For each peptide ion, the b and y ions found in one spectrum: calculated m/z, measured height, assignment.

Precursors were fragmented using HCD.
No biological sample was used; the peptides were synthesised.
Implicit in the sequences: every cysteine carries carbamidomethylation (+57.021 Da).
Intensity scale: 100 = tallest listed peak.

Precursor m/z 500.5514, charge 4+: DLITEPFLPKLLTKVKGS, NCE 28
moz 229.1183; h 35; id b2
moz 291.1663; h 3; id y3
moz 342.2024; h 5; id b3
moz 390.2347; h 1; id y4
moz 476.6377; h 77; id y13(3+)
moz 518.3297; h 1; id y5
moz 519.6519; h 4; id y14(3+)
moz 535.8502; h 14; id y10(2+)
moz 553.3344; h 20; id y15(3+)
moz 591.0291; h 32; id y16(3+)
moz 592.3923; h 5; id y11(2+)
moz 619.3774; h 2; id y6
moz 632.0519; h 1; id b17(3+)
moz 665.9265; h 5; id y12(2+)
moz 714.4529; h 100; id y13(2+)
moz 732.4614; h 1; id y7
moz 778.9742; h 20; id y14(2+)
moz 829.4980; h 24; id y15(2+)
moz 845.5455; h 1; id y8
moz 1070.6932; h 4; id y10

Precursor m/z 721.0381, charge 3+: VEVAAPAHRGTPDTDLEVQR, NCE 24
moz 229.1183; h 31; id b2
moz 328.1867; h 13; id b3
moz 399.2238; h 9; id b4
moz 402.2459; h 1; id y3
moz 470.2609; h 11; id b5
moz 536.7671; h 3; id y9(2+)
moz 545.2936; h 4; id b11(2+)
moz 644.3726; h 3; id y5
moz 651.3335; h 3; id b13(2+)
moz 693.8522; h 1; id y12(2+)
moz 759.3708; h 2; id b15(2+)
moz 762.3817; h 2; id y13(2+)
moz 797.9003; h 2; id y14(2+)
moz 846.4266; h 100; id y15(2+)
moz 860.4472; h 3; id y7
moz 881.9452; h 28; id y16(2+)
moz 917.4637; h 38; id y17(2+)
moz 966.9979; h 34; id y18(2+)
moz 1031.5193; h 4; id y19(2+)
moz 1072.5270; h 3; id y9

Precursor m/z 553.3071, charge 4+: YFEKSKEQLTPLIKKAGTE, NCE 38
moz 148.0604; h 72; id y1
moz 306.1296; h 2; id y3
moz 311.1390; h 45; id b2
moz 317.1819; h 7; id y6(2+)
moz 373.7240; h 10; id y7(2+)
moz 377.1667; h 4; id y4
moz 418.8837; h 4; id b10(3+)
moz 430.2660; h 11; id y8(2+)
moz 440.1816; h 8; id b3
moz 456.7267; h 1; id b7(2+)
moz 478.7924; h 100; id y9(2+)
moz 505.2617; h 74; id y5
moz 529.3162; h 18; id y10(2+)
moz 548.3173; h 2; id y15(3+)
moz 577.2980; h 4; id b9(2+)
moz 585.8583; h 2; id y11(2+)
moz 591.0156; h 9; id y16(3+)
moz 627.8219; h 9; id b10(2+)
moz 633.3566; h 90; id y6
moz 634.0298; h 7; id y17(3+)
moz 655.3086; h 4; id b5
moz 676.3483; h 7; id b11(2+)
moz 683.0527; h 6; id y18(3+)
moz 688.3893; h 3; id b18(3+)
moz 714.4089; h 11; id y13(2+)
moz 746.4407; h 50; id y7
moz 778.4564; h 2; id y14(2+)
moz 783.4036; h 3; id b6
moz 821.9724; h 9; id y15(2+)
moz 859.5247; h 15; id y8
moz 886.0198; h 5; id y16(2+)
moz 956.5775; h 58; id y9
moz 1057.6252; h 7; id y10
moz 1153.5887; h 1; id b9
moz 1170.7092; h 2; id y11
moz 1254.6365; h 2; id b10

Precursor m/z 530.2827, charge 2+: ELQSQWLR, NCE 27
moz 175.1190; h 27; id y1
moz 243.1339; h 11; id b2
moz 288.2030; h 25; id y2
moz 371.1925; h 5; id b3
moz 409.2194; h 11; id y6(2+)
moz 465.7614; h 4; id y7(2+)
moz 474.2823; h 47; id y3
moz 602.3409; h 23; id y4
moz 689.3729; h 100; id y5
moz 817.4315; h 53; id y6

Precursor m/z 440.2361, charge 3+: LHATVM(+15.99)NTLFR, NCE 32
moz 175.1190; h 60; id y1
moz 218.1394; h 2; id y3(2+)
moz 251.1503; h 74; id b2
moz 322.1874; h 94; id y2
moz 335.1731; h 5; id b6(2+)
moz 423.2350; h 35; id b4
moz 435.2714; h 100; id y3
moz 442.7184; h 3; id b8(2+)
moz 522.3035; h 65; id b5
moz 536.3191; h 37; id y4
moz 650.3621; h 83; id y5
moz 669.3389; h 16; id b6
moz 783.3818; h 7; id b7
moz 797.3975; h 3; id y6

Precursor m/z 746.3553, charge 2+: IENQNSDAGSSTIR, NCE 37
moz 175.1190; h 30; id y1
moz 243.1339; h 42; id b2
moz 288.2030; h 9; id y2
moz 357.1768; h 9; id b3
moz 389.2507; h 10; id y3
moz 476.2827; h 17; id y4
moz 485.2354; h 4; id b4
moz 563.3148; h 17; id y5
moz 620.3362; h 66; id y6
moz 691.3734; h 100; id y7
moz 806.4003; h 38; id y8
moz 893.4323; h 52; id y9
moz 1007.4752; h 57; id y10
moz 1135.5338; h 12; id y11
moz 1249.5768; h 17; id y12
moz 1378.6194; h 4; id y13

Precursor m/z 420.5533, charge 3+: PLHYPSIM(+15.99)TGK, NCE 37
moz 147.1128; h 27; id y1
moz 174.6051; h 4; id b3(2+)
moz 204.1343; h 52; id y2
moz 211.1441; h 6; id b2
moz 256.1368; h 4; id b4(2+)
moz 305.1819; h 50; id y3
moz 348.2030; h 100; id b3
moz 375.1967; h 7; id y7(2+)
moz 452.2173; h 33; id y4
moz 511.2664; h 40; id b4
moz 565.3014; h 9; id y5
moz 608.3191; h 1; id b5
moz 652.3334; h 21; id y6
moz 695.3511; h 9; id b6
moz 749.3862; h 9; id y7
moz 808.4352; h 1; id b7
moz 912.4495; h 2; id y8

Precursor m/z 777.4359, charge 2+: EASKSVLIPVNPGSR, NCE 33
moz 175.1190; h 2; id y1
moz 201.0870; h 2; id b2
moz 288.1190; h 2; id b3
moz 416.2140; h 11; id b4
moz 503.2460; h 7; id b5
moz 530.2681; h 4; id y5
moz 602.3144; h 5; id b6
moz 633.8801; h 3; id y12(2+)
moz 715.3985; h 6; id b7
moz 726.3893; h 100; id y7
moz 828.4825; h 6; id b8
moz 839.4734; h 29; id y8
moz 952.5574; h 37; id y9
moz 1051.6259; h 17; id y10
moz 1138.6578; h 32; id y11
moz 1266.7528; h 1; id y12

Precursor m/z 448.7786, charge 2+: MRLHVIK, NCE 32
moz 147.1128; h 47; id y1
moz 260.1969; h 30; id y2
moz 269.6496; h 31; id b4(2+)
moz 288.1489; h 5; id b2
moz 319.1838; h 32; id b5(2+)
moz 359.2653; h 4; id y3
moz 375.7258; h 6; id b6(2+)
moz 401.2329; h 2; id b3
moz 538.2919; h 100; id b4
moz 637.3603; h 80; id b5
moz 750.4443; h 27; id b6

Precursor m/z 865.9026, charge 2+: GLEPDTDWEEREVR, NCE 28
moz 171.1128; h 10; id b2
moz 175.1190; h 16; id y1
moz 274.1874; h 38; id y2
moz 300.1554; h 3; id b3
moz 403.2299; h 3; id y3
moz 502.2514; h 54; id y7(2+)
moz 559.3311; h 8; id y4
moz 559.7649; h 3; id y8(2+)
moz 610.2888; h 80; id y9(2+)
moz 688.3737; h 7; id y5
moz 716.3286; h 100; id y11(2+)
moz 728.3098; h 8; id b7
moz 729.3126; h 2; id b12(2+)
moz 778.8468; h 1; id b13(2+)
moz 780.8499; h 8; id y12(2+)
moz 817.4163; h 1; id y6
moz 837.3919; h 2; id y13(2+)
moz 914.3890; h 1; id b8
moz 1003.4955; h 16; id y7
moz 1043.4316; h 3; id b9
moz 1172.4742; h 2; id b10
moz 1328.5753; h 2; id b11
moz 1431.6499; h 3; id y11
moz 1457.6179; h 19; id b12
moz 1556.6864; h 7; id b13

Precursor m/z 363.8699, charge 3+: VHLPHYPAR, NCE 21
moz 172.1080; h 6; id y3(2+)
moz 175.1190; h 8; id y1
moz 237.1346; h 21; id b2
moz 246.1561; h 4; id y2
moz 253.6397; h 12; id y4(2+)
moz 292.6688; h 36; id b5(2+)
moz 322.1692; h 29; id y5(2+)
moz 343.2088; h 100; id y3
moz 350.2187; h 13; id b3
moz 370.6956; h 24; id y6(2+)
moz 374.2005; h 18; id b6(2+)
moz 427.2376; h 30; id y7(2+)
moz 495.7670; h 19; id y8(2+)
moz 506.2722; h 32; id y4
moz 584.3303; h 35; id b5
moz 643.3311; h 5; id y5
moz 740.3839; h 16; id y6